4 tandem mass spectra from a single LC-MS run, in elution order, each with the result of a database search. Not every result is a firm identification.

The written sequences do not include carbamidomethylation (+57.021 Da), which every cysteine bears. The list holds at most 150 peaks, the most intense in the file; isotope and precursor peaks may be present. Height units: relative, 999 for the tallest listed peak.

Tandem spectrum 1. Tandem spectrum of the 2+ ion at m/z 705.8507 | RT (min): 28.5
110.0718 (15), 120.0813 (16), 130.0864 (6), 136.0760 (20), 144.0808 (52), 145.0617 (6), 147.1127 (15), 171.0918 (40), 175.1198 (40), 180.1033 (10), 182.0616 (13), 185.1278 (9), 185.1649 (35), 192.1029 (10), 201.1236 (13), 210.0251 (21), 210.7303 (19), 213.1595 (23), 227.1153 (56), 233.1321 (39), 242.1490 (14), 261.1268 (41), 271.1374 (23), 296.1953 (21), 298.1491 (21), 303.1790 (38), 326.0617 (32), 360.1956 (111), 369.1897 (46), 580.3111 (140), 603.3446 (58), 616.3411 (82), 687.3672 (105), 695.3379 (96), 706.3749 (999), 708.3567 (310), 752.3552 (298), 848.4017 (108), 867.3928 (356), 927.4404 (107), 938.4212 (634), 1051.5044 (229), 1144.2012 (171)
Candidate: VLM[+15.9949]LADGN[+0.9840]GQFTK (99%)
Mods: oxidation on M3 and deamidation on N8 | Bond coverage: 7 of 12 | Protein: Glutaredoxin-dependent peroxiredoxin (CHLRE_01g014350v5, A8HPG8) | Residues: 129-141
Fragment matches:
y1: 147.1127
y5: 580.3111
y6: 695.3379
y7: 752.3552
y9: 938.4212
y10: 1051.5044
b2: 213.1595
b3: 360.1956
y1-NH3: 130.0864
b3-CH4SO: 296.1953
a2: 185.1649
int. LA: 185.1278
int. LM[+15.9949]-CO: 233.1321
int. LM[+15.9949]: 261.1268
imm F: 120.0813

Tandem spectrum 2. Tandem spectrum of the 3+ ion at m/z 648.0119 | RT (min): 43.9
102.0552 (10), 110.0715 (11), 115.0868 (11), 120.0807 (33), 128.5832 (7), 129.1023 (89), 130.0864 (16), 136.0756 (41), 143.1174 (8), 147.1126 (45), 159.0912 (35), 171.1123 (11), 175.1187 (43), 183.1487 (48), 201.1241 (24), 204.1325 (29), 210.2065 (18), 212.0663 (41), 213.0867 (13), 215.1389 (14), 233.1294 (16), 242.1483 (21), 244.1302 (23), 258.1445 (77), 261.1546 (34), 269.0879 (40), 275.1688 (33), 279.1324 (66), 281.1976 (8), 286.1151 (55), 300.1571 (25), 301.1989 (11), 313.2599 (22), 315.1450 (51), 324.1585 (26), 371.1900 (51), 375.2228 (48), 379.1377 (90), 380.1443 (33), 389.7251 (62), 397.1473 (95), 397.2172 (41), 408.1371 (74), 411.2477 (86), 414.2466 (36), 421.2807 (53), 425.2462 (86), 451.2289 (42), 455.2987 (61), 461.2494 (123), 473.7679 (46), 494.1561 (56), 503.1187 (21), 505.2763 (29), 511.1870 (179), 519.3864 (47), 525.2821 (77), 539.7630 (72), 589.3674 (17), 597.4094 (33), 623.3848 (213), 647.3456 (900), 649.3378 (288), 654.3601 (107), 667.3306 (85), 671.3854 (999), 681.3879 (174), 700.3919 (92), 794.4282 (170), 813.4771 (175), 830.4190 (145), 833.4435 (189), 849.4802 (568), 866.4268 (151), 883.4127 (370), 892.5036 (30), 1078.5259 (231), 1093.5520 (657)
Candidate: [+27.9949]-KGLKPEPAPLSEYEDKL (55%) or K[+27.9949]GLKPEPAPLSEYEDKL (15%) or KGLK[+27.9949]PEPAPLSEYEDKL (15%)
These differ only in where the modification sits.
Protein: Elongation factor Tu, chloroplastic (CHLRE_12g516200v5, A8JHX9) | Residues: 829-845
Fragment matches (best match):
y3: 375.2228
y5: 667.3306
y7: 883.4127
y9: 1093.5520
b4: 455.2987
b6: 681.3879
b7^2+: 389.7251
b8: 849.4802
b8^2+: 425.2462
b9^2+: 473.7679
a1: 129.1023
int. SEY: 380.1443
int. YED: 408.1371
imm E: 102.0552
imm Y: 136.0756

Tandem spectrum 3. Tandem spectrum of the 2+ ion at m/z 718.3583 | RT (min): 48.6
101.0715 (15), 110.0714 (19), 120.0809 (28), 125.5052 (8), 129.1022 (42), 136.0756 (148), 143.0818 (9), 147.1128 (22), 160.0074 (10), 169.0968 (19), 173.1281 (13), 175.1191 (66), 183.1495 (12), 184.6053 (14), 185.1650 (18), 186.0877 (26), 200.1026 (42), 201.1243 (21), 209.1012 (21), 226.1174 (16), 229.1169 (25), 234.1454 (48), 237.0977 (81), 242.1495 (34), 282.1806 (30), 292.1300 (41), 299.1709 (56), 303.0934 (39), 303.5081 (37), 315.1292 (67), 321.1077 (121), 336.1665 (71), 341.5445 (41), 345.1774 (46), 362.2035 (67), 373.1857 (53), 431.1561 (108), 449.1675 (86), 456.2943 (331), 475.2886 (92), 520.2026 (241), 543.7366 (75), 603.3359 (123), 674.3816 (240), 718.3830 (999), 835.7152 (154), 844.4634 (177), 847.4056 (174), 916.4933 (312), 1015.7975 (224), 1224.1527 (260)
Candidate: [+27.9949]-EYQAELAQLQSK (85%) or something unlisted (15%)
Mods: formylation on the N-terminus | Bond coverage: 8 of 11 | Protein: Chloroplast nucleosome assembly protein-like (cnapl, A2BCY1) | Residues: 105-116
Fragment matches:
y1: 147.1128
y2: 234.1454
y3: 362.2035
y4: 475.2886
y6: 674.3816
b2: 321.1077
b3: 449.1675
b4: 520.2026
y1-H2O: 129.1022
y3-NH3: 345.1774
b2-H2O: 303.0934
b3-H2O: 431.1561
int. QA: 200.1026
int. QL: 242.1495
int. YQ: 292.1300
imm Q: 101.0715
imm Y: 136.0756

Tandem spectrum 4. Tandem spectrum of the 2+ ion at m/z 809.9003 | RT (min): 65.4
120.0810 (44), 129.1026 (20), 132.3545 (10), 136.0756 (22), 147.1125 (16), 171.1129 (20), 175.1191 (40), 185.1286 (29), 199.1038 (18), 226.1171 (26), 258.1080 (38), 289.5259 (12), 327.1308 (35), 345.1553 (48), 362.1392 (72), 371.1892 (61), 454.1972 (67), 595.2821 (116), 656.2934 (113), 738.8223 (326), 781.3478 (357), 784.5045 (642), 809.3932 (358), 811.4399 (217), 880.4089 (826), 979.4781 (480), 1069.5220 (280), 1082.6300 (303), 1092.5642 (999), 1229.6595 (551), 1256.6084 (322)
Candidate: GGFTYLVVADEAYGR selected as M+1 (90%)
Mods: none | Bond coverage: 6 of 14 | Protein: Uncharacterized protein (CHLRE_04g224750v5, A8IT48) | Residues: 58-72
Fragment matches:
y1: 175.1191
y5: 595.2821
y7: 781.3478
y8: 880.4089
y9: 979.4781
y10: 1092.5642
b4-H2O: 345.1553
prec^2+: 809.3932
int. VA: 171.1129
imm F: 120.0810
imm Y: 136.0756

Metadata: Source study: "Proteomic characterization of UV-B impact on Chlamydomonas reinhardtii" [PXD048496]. The sample was obtained from Chlamydomonas reinhardtii. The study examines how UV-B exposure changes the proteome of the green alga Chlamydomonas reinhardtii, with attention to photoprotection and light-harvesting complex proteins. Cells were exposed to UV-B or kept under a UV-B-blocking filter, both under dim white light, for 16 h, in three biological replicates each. Experimental condition: material: cells, membrane-enriched pellet; treatment: UV-B; time: 16 h; medium: High Salt Medium. Protease for the digest: trypsin. Measured on Q Exactive HF.